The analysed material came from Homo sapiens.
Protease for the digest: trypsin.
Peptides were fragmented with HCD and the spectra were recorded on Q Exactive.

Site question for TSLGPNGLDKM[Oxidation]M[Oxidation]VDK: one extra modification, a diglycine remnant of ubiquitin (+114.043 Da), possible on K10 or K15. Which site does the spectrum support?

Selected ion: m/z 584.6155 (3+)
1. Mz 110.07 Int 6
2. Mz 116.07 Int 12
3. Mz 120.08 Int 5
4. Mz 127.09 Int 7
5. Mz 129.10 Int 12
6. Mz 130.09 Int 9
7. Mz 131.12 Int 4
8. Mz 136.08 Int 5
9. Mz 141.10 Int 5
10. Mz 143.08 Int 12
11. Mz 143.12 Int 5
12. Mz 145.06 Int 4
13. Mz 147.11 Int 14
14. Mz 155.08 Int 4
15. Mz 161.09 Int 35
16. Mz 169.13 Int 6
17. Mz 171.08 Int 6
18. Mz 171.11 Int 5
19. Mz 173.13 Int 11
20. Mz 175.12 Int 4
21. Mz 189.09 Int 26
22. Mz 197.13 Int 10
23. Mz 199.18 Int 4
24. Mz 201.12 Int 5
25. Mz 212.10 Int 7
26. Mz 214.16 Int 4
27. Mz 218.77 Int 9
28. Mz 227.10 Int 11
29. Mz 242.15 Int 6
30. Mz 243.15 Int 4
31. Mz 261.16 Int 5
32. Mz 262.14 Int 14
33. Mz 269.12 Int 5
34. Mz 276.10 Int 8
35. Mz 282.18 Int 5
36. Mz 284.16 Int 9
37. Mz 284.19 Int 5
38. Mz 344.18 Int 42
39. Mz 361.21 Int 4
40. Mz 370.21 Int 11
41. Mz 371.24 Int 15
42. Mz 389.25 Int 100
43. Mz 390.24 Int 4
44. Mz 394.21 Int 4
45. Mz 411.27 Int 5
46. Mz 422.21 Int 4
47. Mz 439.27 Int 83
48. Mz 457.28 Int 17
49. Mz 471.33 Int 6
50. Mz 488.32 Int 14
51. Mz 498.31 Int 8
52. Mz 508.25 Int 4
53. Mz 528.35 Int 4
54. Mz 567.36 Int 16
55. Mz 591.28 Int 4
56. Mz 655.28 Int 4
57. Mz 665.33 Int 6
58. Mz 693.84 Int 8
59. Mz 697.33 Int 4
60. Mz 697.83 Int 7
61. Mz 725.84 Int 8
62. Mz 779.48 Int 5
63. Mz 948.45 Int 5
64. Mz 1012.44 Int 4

The assignment to K10 agrees with y1 at 147.11, y2 at 262.14 and y3 at 361.21, while the assignment to K15 does not. Modified at K10: TSLGPNGLDK[GG]M[Oxidation]M[Oxidation]VDK.

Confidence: 99%
Matched peaks:
- 344.18: y3-NH3
- 161.09: a2
- 189.09: b2
- 262.14: y2
- 147.11: y1
- 129.10: y1-H2O
- 130.09: y1-NH3
- 284.16: b3-H2O
- 693.84: y12-CH4SO(2+)
- 725.84: y12(2+)
- 697.83: y11(2+)+i
- 171.08: b2-H2O
- 665.33: y11-CH4SO(2+)
- 948.45: y7-CH4SO
- 269.12: internal GPN
- 697.33: y11(2+)
- 361.21: y3
- 508.25: y4
- 591.28: y5-CH4SO
- 655.28: y5
- 1012.44: y7